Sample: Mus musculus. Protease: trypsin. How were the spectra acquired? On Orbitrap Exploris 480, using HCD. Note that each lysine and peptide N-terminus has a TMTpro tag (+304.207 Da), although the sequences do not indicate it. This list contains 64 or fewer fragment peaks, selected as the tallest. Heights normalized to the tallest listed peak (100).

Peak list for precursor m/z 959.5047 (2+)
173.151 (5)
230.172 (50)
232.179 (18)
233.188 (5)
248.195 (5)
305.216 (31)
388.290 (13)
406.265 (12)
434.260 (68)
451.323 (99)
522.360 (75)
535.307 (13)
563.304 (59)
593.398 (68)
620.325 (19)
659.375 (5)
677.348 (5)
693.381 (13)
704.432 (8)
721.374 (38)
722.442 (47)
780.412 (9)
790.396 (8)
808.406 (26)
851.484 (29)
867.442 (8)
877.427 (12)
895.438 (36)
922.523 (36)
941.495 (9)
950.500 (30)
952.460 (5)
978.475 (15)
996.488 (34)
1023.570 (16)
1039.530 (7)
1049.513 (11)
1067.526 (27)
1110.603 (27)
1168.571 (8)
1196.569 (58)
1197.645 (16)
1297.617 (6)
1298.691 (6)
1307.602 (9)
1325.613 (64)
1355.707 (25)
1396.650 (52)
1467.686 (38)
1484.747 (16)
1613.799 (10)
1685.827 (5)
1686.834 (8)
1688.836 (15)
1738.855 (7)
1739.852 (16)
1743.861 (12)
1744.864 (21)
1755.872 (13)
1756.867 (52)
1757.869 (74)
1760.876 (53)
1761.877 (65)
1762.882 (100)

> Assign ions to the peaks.
451.32 [y1] | 522.36 [y2] | 593.40 [y3] | 434.26 [b1] | 1325.61 [b10] | 563.30 [b2] | 1196.57 [b9] | 1396.65 [b11] | 722.44 [y4] | 721.37 [b4] | 1467.69 [b12] | 895.44 [b6] | 922.52 [y6] | 996.49 [b7] | 305.22 [cleaved tag] | 950.50 [p-H2O^2] | 851.48 [y5] | 1067.53 [b8] | 1110.60 [y8] | 808.41 [b5] | 1355.71 [y11] | 620.33 [b3] | 1023.57 [y7] | 1197.65 [y9] | 1484.75 [y12] | 978.48 [b7-H2O] | 693.38 [a4] | 535.31 [a2] | 877.43 [b6-H2O] | 406.27 [a1] | 1049.51 [b8-H2O] | 780.41 [a5] | 1307.60 [b10-H2O] | 790.40 [b5-H2O] | 704.43 [y4-H2O] | 1168.57 [a9] | 867.44 [a6] | 1039.53 [a8] | 1298.69 [y10] | 1297.62 [a10]

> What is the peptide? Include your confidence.
1. EEGTSSTAEEAAK (very strong, 99%)

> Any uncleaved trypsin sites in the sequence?
No, none.

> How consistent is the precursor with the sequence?
Computed m/z 959.4985, giving +6.5 ppm error.

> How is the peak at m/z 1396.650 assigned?
Assignment for m/z 1396.650: b11, i.e. the first 11 residues (EEGTSSTAEEA), charge 1+.

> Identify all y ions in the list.
y1, y2, y3, y4, y5, y6, y7, y8, y9, y10, y11 and y12.